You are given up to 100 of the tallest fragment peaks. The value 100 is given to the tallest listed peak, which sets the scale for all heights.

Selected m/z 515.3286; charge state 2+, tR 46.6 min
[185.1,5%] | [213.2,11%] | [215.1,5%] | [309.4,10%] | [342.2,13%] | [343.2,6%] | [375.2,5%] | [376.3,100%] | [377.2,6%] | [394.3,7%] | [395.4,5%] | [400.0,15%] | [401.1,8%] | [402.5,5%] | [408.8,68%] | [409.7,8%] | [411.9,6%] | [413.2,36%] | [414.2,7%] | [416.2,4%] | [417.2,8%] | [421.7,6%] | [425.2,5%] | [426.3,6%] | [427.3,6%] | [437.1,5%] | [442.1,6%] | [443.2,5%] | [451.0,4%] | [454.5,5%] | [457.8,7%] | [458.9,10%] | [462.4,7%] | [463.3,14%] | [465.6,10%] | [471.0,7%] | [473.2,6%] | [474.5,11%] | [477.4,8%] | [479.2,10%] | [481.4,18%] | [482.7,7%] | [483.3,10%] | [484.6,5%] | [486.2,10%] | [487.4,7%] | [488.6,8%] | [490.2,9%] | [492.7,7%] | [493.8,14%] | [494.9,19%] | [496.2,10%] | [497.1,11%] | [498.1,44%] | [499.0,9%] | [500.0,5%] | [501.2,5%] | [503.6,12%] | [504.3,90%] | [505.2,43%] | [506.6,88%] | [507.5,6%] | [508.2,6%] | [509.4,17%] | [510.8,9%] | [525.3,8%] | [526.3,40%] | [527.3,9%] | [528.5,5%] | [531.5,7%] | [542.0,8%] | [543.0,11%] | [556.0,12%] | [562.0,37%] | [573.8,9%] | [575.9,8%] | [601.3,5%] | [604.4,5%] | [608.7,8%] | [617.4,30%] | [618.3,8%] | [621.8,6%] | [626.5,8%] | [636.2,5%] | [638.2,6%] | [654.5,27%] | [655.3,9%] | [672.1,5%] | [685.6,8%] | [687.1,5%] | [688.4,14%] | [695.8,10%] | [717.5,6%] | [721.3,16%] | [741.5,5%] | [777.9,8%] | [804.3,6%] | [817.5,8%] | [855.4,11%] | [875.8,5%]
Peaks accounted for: 376.3 -> y1, 504.3 -> y2, 617.4 -> y3, 688.4 -> y4, 817.5 -> y5, 213.2 -> b2, 342.2 -> b3, 413.2 -> b4, 526.3 -> b5, 654.5 -> b6, 486.2 -> y2-H2O, 508.2 -> b5-H2O, 185.1 -> a2, 506.6 -> precursor-H2O^2, 377.2 -> y1 13C, 414.2 -> b4 13C, 527.3 -> b5 13C, 618.3 -> y3 13C, 655.3 -> b6 13C
Peptide: VLEAIQK[TMT6plex]
P(correct): 0.99
Chemical formula: C44[13C]4H85N10[15N]O13
Mass error: -0.6 ppm
Explained intensity: 39%
Backbone bonds with an ion: 5 of 6
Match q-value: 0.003
Organism: Homo sapiens
Measured neutral mass: 1028.643 Da

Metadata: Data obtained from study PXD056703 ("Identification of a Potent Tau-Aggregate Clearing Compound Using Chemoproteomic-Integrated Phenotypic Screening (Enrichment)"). The sample is from Homo sapiens. The proteins had been digested by trypsin. Instrument: Orbitrap Fusion Lumos; fragmentation: CID. Fragment tolerance: 0.5 m/z.